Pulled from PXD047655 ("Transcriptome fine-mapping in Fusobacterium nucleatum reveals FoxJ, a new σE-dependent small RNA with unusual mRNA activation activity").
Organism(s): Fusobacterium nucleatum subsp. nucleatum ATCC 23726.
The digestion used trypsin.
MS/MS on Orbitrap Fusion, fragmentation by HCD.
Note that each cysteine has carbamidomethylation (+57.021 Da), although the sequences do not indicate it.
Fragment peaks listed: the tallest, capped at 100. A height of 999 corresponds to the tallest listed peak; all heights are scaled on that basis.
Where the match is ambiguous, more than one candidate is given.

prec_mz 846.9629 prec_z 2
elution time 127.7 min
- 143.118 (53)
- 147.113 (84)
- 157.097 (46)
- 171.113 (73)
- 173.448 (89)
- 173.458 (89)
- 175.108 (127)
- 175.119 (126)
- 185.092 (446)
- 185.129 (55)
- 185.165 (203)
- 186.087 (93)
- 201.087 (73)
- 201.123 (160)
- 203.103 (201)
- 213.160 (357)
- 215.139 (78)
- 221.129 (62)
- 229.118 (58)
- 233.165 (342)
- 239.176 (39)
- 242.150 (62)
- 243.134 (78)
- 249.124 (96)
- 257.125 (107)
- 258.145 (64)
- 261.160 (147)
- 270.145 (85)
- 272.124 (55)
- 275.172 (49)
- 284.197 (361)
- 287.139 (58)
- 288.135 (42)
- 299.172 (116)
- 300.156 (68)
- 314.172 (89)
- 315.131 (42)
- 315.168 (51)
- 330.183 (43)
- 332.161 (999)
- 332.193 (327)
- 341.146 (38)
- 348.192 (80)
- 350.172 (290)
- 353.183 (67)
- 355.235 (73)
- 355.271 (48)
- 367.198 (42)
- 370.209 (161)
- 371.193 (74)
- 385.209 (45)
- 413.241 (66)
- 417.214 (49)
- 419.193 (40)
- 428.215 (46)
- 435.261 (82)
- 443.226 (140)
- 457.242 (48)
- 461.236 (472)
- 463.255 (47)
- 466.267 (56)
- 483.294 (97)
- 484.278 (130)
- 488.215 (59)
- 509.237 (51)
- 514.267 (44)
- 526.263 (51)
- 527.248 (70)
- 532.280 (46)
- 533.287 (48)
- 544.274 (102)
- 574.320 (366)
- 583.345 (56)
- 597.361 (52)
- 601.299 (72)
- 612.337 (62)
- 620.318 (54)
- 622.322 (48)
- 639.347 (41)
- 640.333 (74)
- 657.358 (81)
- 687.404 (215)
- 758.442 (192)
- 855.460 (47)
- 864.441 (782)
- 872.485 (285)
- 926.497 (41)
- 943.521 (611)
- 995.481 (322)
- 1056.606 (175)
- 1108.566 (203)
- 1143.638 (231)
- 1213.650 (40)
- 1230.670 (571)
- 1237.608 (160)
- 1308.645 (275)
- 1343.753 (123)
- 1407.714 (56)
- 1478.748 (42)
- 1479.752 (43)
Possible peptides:
1. TTFISSIANALIEGQK	99%
Error: +1.1 ppm
Matched intensity: 59%
Backbone bonds with an ion: 14 of 15
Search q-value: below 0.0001
From protein: Transcription termination factor Rho (rho, Q8RG42)
Position in protein: 174-189
Measured neutral mass: 1691.911 Da
Stretches of unproven order: none
Ions assigned:
* 147.113 = y1
* 175.108 = a2
* 185.092 = b2-H2O
* 185.129 = int. IA
* 186.087 = int. AN
* 201.123 = int. IS
* 203.103 = b2
* 215.139 = int. IE-CO
* 221.129 = int. TF-CO
* 233.165 = int. FI-CO
* 243.134 = int. IE
* 249.124 = int. TF
* 257.125 = int. ANA
* 258.145 = y2-NH3
* 261.160 = int. FI
* 275.172 = y2
* 299.172 = int. IAN
* 300.156 = int. IEG
* 315.131 = int. EGQ
* 315.168 = y3-NH3
* 330.183 = int. FIS-H2O
* 332.161 = b3-H2O
* 332.193 = y3
* 348.192 = int. FIS
* 350.172 = b3
* 370.209 = int. IANA
* 413.241 = int. LIEG
* 428.215 = int. IEGQ
* 435.261 = a4
* 443.226 = y4-H2O
* 461.236 = y4
* 463.255 = b4
* 532.280 = b5-H2O
* 574.320 = y5
* 687.404 = y6
* 758.442 = y7
* 855.460 = y8-NH3
* 872.485 = y8
* 926.497 = y9-NH3
* 943.521 = y9
* 1056.606 = y10
* 1143.638 = y11
* 1213.650 = y12-NH3
* 1230.670 = y12
* 1343.753 = y13